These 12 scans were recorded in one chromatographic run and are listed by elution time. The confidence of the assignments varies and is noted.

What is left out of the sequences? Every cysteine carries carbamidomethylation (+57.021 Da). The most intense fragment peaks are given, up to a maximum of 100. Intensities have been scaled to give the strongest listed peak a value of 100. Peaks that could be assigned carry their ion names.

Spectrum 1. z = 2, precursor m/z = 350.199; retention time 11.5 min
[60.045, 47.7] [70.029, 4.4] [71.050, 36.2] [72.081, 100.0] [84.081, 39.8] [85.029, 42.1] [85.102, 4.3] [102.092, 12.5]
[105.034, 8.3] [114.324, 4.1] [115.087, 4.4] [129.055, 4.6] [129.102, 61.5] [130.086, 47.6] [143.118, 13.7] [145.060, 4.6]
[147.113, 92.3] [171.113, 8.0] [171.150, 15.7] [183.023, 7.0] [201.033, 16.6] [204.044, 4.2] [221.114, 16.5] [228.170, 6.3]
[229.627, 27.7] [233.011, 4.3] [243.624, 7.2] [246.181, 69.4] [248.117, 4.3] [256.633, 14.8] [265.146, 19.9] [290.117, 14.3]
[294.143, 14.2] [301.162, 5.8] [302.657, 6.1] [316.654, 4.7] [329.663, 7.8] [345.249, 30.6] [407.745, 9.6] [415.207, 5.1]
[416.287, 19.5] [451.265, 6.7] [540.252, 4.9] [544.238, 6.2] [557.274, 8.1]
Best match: not identified

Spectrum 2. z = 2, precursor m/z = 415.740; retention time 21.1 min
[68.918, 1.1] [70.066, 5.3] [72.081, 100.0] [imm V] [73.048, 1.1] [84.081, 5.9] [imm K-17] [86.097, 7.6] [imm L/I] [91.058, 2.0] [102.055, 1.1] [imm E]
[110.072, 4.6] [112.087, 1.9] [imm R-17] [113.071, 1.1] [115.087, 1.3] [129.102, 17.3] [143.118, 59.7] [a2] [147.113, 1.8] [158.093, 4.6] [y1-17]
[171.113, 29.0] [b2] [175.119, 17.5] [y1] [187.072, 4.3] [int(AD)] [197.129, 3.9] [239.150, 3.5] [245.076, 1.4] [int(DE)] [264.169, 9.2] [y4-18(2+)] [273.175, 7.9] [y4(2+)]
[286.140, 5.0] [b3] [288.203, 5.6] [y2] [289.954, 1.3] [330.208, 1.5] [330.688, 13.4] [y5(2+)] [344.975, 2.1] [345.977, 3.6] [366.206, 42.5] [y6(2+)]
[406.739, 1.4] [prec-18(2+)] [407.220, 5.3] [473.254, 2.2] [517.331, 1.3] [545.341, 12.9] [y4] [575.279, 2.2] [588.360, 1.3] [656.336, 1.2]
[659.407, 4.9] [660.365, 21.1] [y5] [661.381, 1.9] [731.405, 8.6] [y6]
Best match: VADEKIR
Probability correct: 75%
Runners-up: anything else (confidence 25%)

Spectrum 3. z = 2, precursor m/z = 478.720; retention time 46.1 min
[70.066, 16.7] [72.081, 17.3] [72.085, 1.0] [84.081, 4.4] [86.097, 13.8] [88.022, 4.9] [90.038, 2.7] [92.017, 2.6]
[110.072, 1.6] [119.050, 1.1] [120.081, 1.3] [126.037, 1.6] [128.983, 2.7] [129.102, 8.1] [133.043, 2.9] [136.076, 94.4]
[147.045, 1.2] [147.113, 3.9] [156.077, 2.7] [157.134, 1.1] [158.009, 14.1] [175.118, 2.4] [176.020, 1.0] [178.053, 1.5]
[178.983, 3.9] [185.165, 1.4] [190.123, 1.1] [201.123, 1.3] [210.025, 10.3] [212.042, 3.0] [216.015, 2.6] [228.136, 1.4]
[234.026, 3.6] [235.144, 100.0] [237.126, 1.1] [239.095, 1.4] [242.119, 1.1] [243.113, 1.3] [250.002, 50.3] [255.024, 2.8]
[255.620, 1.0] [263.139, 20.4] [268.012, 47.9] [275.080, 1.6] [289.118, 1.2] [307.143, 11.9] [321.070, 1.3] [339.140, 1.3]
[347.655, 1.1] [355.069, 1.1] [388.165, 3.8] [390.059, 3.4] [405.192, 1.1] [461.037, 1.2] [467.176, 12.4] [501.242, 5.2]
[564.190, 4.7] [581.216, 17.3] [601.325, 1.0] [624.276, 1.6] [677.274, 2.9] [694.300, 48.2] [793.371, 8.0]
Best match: not identified

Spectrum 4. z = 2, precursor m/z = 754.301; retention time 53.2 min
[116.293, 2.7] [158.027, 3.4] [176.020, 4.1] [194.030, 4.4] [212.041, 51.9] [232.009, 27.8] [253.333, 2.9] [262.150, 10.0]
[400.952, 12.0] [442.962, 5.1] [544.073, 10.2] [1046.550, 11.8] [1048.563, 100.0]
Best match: no confident match

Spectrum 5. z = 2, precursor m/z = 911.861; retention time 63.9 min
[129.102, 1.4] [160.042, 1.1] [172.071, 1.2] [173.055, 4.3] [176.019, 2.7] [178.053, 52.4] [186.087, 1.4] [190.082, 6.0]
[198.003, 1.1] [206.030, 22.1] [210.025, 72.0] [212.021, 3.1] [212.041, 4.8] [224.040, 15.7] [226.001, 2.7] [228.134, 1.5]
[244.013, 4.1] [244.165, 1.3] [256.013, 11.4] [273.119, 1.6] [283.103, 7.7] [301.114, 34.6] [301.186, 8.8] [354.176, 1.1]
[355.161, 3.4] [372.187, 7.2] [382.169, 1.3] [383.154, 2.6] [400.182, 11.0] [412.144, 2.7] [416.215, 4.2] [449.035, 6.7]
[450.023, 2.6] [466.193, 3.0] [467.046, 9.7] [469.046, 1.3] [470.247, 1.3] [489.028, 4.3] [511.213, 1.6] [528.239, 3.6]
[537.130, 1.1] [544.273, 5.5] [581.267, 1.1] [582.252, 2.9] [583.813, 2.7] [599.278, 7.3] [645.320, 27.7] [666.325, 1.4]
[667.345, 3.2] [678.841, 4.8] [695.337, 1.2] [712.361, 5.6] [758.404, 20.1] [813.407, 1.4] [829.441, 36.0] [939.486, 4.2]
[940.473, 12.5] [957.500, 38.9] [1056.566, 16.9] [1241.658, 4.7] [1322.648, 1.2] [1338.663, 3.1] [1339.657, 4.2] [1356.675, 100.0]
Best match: no peptide assigned

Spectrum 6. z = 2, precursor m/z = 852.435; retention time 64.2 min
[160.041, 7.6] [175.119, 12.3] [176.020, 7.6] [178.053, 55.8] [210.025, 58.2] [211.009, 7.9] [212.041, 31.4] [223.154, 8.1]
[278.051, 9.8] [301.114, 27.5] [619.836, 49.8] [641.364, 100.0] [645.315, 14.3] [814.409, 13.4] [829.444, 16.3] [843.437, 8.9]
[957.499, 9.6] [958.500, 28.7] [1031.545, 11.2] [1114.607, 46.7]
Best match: no reliable match

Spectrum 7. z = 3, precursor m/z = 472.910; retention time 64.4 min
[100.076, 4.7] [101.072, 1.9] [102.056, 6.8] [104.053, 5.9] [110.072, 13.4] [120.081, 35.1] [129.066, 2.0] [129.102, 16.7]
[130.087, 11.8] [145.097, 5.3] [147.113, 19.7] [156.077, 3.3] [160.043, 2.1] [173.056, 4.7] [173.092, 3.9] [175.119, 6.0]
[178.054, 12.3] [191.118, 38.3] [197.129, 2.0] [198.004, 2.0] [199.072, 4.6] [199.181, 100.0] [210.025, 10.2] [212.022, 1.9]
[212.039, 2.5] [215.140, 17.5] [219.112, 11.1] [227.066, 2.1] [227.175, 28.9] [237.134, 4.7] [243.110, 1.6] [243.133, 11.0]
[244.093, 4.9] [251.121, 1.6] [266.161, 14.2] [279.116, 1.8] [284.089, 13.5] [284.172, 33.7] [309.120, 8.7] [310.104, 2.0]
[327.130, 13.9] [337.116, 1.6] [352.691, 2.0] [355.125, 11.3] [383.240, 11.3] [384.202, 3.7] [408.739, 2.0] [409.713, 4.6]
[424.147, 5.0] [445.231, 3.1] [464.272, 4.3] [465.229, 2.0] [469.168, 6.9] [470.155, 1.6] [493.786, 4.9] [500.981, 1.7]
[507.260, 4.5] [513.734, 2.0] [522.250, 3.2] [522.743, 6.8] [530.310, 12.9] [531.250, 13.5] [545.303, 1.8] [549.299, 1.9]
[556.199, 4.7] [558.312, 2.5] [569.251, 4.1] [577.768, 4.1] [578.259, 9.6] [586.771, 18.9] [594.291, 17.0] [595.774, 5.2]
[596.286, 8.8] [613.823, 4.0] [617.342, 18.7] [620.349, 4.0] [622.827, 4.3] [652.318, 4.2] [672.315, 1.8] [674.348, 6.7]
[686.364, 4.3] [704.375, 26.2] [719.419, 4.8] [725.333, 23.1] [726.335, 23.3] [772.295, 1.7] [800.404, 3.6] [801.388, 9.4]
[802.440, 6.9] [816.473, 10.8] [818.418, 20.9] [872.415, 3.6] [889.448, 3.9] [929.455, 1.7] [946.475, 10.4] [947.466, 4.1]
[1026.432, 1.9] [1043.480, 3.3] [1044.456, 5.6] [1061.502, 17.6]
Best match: no reliable match

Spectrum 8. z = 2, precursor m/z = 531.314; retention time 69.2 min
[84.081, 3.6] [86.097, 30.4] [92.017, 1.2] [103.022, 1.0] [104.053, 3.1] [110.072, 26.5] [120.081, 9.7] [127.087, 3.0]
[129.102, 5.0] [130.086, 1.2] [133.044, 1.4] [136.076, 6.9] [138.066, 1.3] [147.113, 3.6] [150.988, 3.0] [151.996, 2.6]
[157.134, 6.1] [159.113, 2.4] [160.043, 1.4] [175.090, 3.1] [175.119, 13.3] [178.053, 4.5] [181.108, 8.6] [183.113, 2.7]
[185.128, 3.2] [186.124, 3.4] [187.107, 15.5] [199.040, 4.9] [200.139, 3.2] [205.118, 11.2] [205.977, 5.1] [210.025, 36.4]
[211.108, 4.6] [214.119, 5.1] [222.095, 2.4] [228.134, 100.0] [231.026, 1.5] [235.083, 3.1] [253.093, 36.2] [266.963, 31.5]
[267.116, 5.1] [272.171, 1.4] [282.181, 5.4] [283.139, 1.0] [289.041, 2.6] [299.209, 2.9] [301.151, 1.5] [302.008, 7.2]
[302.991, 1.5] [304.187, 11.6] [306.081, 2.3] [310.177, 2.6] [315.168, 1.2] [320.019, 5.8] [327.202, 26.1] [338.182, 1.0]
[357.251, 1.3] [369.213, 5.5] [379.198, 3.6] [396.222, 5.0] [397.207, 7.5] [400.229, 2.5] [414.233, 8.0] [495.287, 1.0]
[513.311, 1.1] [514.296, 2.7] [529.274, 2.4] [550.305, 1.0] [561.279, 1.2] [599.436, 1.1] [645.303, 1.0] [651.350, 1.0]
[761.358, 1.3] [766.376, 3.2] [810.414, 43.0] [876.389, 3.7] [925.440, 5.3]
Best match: no confident match

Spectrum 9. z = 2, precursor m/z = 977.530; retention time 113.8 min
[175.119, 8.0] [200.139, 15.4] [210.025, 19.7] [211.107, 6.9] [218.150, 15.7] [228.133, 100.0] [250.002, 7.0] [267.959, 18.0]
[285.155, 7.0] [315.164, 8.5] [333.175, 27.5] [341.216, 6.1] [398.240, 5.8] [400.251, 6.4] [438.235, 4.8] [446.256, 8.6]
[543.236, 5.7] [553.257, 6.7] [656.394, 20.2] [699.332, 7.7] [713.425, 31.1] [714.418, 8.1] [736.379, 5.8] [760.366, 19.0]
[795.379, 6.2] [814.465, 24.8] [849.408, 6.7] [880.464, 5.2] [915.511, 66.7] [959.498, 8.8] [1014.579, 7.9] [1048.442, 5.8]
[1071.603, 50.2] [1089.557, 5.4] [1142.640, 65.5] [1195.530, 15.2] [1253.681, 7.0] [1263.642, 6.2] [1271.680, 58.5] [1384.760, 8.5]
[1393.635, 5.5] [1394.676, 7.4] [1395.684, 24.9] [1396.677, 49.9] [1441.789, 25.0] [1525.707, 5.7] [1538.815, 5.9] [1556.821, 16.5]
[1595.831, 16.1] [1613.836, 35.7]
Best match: none found

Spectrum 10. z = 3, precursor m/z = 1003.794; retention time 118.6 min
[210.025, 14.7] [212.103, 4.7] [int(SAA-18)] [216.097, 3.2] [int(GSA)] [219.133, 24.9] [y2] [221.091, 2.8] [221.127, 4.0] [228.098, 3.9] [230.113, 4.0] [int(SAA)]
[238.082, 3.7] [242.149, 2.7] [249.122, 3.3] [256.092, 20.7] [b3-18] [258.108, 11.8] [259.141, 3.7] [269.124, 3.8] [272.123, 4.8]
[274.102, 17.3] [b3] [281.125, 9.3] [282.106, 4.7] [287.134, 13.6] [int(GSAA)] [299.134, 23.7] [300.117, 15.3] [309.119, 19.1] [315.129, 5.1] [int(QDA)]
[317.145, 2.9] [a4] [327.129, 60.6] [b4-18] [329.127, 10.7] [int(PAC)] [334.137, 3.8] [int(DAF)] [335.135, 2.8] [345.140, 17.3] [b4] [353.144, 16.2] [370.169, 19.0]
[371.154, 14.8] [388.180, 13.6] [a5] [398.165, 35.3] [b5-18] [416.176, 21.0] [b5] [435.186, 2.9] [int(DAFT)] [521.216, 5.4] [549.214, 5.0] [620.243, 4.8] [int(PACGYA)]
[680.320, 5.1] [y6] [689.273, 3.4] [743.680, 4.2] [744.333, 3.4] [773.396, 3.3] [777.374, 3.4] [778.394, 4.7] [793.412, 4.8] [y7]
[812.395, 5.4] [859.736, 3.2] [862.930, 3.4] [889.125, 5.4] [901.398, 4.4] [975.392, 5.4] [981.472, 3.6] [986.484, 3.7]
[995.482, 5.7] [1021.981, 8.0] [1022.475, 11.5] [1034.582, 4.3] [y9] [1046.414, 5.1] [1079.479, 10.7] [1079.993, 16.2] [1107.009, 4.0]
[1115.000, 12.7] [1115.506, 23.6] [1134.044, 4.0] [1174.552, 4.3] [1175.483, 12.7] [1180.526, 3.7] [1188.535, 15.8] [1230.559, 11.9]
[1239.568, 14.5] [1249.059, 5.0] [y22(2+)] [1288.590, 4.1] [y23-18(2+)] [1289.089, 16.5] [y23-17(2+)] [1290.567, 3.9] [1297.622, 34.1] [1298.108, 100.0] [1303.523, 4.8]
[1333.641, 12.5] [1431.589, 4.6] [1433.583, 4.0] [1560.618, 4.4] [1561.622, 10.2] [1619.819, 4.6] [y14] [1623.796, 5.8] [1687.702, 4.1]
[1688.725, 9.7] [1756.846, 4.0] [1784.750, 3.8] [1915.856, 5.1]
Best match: EGSAAPACGYASMHAEQQEKLLQDAFTV
Probability correct: 90%

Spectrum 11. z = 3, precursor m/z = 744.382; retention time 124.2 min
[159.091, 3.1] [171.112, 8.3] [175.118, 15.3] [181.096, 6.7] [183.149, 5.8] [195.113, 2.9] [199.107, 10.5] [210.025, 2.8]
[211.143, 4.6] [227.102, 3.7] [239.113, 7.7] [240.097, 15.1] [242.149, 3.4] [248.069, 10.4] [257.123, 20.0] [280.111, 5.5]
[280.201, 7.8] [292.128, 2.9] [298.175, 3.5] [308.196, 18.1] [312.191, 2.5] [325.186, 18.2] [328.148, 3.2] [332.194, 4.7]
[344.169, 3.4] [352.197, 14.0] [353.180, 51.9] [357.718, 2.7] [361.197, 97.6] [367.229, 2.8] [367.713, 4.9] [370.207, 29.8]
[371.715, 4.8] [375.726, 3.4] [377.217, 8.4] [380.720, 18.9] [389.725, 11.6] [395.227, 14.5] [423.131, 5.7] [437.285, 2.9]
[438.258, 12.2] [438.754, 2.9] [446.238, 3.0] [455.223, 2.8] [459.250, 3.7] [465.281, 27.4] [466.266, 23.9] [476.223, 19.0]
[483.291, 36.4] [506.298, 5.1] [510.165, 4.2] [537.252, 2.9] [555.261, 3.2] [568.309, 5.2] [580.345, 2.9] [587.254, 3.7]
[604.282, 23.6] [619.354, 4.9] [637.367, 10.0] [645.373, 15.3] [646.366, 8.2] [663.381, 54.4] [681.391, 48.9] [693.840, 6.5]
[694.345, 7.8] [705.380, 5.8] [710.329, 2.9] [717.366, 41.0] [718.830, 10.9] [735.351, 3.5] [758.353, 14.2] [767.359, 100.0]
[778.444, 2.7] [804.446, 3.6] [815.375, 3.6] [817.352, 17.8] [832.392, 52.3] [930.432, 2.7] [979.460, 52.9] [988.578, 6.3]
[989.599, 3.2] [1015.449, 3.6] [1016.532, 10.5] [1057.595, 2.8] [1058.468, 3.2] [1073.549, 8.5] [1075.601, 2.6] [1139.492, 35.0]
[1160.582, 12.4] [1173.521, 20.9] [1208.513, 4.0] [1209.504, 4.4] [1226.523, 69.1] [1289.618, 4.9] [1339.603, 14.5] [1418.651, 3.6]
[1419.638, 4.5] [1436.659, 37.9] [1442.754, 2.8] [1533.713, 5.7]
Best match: unknown

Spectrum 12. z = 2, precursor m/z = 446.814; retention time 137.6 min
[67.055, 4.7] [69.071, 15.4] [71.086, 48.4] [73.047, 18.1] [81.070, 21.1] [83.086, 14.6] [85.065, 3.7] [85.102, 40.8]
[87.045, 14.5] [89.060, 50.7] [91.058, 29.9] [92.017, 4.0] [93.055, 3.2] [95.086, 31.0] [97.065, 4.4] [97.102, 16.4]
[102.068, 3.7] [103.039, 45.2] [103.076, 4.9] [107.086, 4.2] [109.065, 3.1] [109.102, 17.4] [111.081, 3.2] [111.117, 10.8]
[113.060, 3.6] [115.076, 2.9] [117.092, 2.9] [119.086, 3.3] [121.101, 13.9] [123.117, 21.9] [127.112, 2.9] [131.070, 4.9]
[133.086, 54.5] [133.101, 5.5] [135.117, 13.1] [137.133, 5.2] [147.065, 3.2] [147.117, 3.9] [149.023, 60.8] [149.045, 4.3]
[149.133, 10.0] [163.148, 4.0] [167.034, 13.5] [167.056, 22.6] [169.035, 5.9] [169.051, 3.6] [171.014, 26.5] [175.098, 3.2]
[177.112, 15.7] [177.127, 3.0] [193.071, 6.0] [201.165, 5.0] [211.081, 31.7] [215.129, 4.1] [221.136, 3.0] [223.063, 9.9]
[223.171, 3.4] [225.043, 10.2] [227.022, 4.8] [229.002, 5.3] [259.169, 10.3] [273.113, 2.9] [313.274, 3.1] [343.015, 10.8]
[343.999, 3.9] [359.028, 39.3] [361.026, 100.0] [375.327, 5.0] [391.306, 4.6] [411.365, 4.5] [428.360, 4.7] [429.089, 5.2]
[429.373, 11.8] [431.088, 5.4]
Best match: no peptide assigned

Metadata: The specimen is from Pseudomonas aeruginosa PAO1. Cells lysed by sonication; protein precipitated with ammonium acetate in methanol, reduced, alkylated and digested with trypsin; nanoLC-MS/MS on an EASY-nLC 1000 with a Q Exactive Plus, label-free shotgun proteomics. Experimental condition: strain: PAO1; material: cell lysate; medium: iron-starvation medium. Enzymatic digestion was performed using trypsin.